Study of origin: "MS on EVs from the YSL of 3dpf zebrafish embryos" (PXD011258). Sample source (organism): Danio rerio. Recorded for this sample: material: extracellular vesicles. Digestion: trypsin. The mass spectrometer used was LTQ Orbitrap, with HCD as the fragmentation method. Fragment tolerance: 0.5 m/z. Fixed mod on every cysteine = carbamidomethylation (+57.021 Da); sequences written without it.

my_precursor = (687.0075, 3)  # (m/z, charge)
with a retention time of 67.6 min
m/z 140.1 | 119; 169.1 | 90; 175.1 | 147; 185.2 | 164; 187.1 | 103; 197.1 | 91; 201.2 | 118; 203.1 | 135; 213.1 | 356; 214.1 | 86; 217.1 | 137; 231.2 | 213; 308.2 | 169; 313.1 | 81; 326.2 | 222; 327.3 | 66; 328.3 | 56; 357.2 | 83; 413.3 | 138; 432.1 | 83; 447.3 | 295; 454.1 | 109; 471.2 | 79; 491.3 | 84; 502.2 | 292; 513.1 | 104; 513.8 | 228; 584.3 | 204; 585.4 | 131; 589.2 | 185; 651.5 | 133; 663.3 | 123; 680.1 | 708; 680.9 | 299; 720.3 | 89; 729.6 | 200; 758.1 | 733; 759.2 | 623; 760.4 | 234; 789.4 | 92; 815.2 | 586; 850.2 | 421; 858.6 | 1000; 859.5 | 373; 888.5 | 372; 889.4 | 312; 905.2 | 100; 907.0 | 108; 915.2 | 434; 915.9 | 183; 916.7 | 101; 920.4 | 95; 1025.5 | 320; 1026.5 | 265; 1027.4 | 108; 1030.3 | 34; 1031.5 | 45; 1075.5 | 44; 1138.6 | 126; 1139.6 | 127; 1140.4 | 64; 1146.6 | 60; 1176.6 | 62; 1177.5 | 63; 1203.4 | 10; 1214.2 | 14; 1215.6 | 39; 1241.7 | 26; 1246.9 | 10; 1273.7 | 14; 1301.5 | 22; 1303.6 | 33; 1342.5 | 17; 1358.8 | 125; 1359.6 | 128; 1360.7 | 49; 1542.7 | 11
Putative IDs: {"ETLSNGVGYLHEGLSPTER": "very high, 99%"}
Mods: none; Molecular formula: C88H139N25O32; Mass error: -0.5 ppm; Backbone bonds with an ion: 13 of 18; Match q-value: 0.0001; Protein's organism: Danio rerio
Marked peaks: {"y1": 175.1, "y4": 502.2, "y5": 589.2, "y8": 888.5, "y9": 1025.5, "y9++": 513.1, "y10": 1138.6, "y11": 1301.5, "y11++": 651.5, "y12": 1358.8, "y12++": 680.1, "y13++": 729.6, "y14++": 758.1, "y15++": 815.2, "y16++": 858.6, "y17++": 915.2, "b2": 231.2, "y13-H2O++": 720.3, "b2-H2O": 213.1, "b3-H2O": 326.2, "b4-H2O": 413.3, "b6-H2O": 584.3, "a2 or y3++": 203.1, "y9 iso1": 1026.5, "y12 iso1": 1359.6}